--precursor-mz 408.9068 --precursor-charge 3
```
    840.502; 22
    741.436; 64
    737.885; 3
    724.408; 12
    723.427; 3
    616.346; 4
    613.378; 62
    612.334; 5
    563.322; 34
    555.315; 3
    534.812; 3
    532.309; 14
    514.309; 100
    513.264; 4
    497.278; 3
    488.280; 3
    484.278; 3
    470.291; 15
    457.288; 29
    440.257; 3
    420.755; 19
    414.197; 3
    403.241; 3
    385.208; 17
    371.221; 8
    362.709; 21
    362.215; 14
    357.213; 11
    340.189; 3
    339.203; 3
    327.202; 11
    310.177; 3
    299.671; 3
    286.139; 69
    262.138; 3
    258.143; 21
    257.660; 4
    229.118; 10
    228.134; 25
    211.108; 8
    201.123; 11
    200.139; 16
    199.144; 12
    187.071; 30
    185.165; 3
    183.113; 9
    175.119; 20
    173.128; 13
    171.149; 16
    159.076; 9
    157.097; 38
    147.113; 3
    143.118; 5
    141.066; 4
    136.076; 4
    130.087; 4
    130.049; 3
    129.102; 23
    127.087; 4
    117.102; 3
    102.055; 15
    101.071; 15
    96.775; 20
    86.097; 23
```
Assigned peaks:
514.309: y5
286.139: b3
741.436: y7
613.378: y6
157.097: b2
563.322: y11++
187.071: internal-GE
457.288: y4
228.134: internal-VQ
129.102: a2
840.502: y8
258.143: a3
362.709: y7-NH3++
175.119: y1
420.755: y8++
385.208: b4
171.149: internal-VV-CO
200.139: internal-VQ-CO
470.291: y9++
102.055: immonium E
101.071: immonium Q
199.144: internal-VV
724.408: y7-NH3
201.123: internal-EV-CO
357.213: a4
327.202: internal-VVQ
229.118: internal-EV
159.076: internal-GE-CO
211.108: internal-EV-H2O
371.221: y7++
612.334: b6
257.660: y5++
534.812: y10++
497.278: y5-NH3
484.278: b5
440.257: y4-NH3
Putative peptide: VGEVVQVGPGKR
Match probability: 99%
Mods: none; Calculated monoisotopic mass: 1223.6986 Da; Explained intensity: 83%; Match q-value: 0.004; Observed mass: 1223.699 Da

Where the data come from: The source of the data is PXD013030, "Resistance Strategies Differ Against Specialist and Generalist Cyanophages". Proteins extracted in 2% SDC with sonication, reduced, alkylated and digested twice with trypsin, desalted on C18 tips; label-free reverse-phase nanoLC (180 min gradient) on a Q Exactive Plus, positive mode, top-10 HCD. The proteins underwent trypsin digestion. Fragmented by HCD.